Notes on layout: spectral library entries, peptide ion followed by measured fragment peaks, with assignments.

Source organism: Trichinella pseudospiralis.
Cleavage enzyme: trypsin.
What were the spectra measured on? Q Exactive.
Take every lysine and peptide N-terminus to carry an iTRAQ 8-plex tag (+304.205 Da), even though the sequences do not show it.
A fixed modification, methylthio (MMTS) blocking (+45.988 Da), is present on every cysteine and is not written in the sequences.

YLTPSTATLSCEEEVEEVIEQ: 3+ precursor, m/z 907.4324
682.3994: 100 = b3
241.0804: 73
147.0756: 69 = y1
258.1070: 68 = y2-18
130.0493: 67 = y1-17
259.0901: 59 = y2-17
581.3531: 59 = b2
468.2684: 50 = b1
664.3868: 31 = b3-18
358.1578: 31 = internal EEV
229.1168: 31 = internal EV
1121.6138: 25 = b8-18
1038.5679: 25 = b7
276.1169: 19 = y2
102.0549: 19 = imm E
340.1479: 18 = internal EEV-18
1252.6931: 18 = b9
561.3058: 18
617.8467: 17
1139.6136: 16 = b8
949.5128: 15 = b6-18
223.0699: 15
240.0963: 14
166.1004: 14
268.1278: 14
440.2108: 14
967.5269: 14 = b6
305.2054: 13
145.0986: 13
510.7794: 13
866.4816: 13 = b5
250.1169: 13
243.1324: 12 = internal IE
388.1315: 12 = internal EEE
237.0349: 12 = internal SC
279.0455: 11 = internal CE
495.1199: 11
129.0652: 11 = y1-18
475.2618: 11
201.1217: 11 = internal LS
Match probability: 99%

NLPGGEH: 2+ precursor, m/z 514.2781
163.0974: 100
110.0713: 79 = imm H
162.0942: 58
201.1821: 58
156.0764: 57 = y1
166.1012: 45
219.1927: 41
419.2515: 33 = b1
163.1107: 32
160.0873: 30
145.0999: 29
153.1076: 27
203.1831: 25
323.2192: 25
175.1182: 23
158.0807: 20
143.0995: 19
147.1086: 19
141.0927: 18
532.3353: 18 = b2
305.2079: 18
451.3128: 17
159.1035: 17
221.1937: 16
161.1101: 14
165.1172: 12
496.2133: 11 = y5
102.0551: 10 = imm E
288.2028: 10
504.3437: 10 = a2
341.1456: 9 = internal PGGE
259.0928: 8
362.2265: 8
141.1022: 8
173.1101: 8
404.2755: 8
101.0711: 8
381.2936: 7
176.1129: 7
374.2291: 6
Match probability: 90%